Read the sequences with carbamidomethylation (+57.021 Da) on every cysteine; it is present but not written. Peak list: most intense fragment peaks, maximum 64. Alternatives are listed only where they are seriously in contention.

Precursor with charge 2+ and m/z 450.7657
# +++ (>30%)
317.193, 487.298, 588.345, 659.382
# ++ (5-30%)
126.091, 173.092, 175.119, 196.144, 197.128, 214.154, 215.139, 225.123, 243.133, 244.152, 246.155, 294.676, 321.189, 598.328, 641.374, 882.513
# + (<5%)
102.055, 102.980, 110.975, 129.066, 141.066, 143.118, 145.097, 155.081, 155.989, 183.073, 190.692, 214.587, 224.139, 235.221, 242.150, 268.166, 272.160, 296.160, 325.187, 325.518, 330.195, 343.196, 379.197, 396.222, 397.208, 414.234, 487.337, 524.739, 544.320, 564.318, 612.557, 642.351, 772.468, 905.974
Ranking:
  QLATK(+42.01)AAR: 0.99
Mods: acetylation on K5 | Chemical formula: C38H69N13O12 | Error: -2.2 ppm | Intensity explained: 72% | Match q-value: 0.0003 | Residues the ladder does not order: none
Assignments:
imm(K(ac)-NH3)	126.091
imm(K(ac))	143.118
internal AT-CO	145.097
internal AT-H2O	155.081
internal AT	173.092
y1	175.119
a2	214.154
b2-H2O	224.139
b2-NH3	225.123
b2	242.150
y4(2+)	244.152
y2	246.155
internal TK(+42.01)	272.160
y5(2+)	294.676
b3-NH3	296.160
y3	317.193
y6-H2O(2+)	321.189
internal ATK(+42.01)-H2O	325.187
y6(2+)	330.195
internal ATK(+42.01)	343.196
b4-H2O	396.222
b4-NH3	397.208
b4	414.234
y4	487.298
y5	588.345
y6-H2O	641.374
y6-NH3	642.351
y6	659.382
y7	772.468

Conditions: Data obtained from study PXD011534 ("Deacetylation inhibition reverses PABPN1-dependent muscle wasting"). Biological source: Mus musculus. The study asks how reduced PABPN1 levels cause muscle wasting by comparing proteome and acetylome of mouse muscles expressing shRNA against PABPN1 with control muscles. Acetylated peptides were enriched with anti-acetyl-lysine beads and analysed alongside total proteomes. Cleavage enzyme: trypsin. The mass spectrometer used for acquisition was Q Exactive.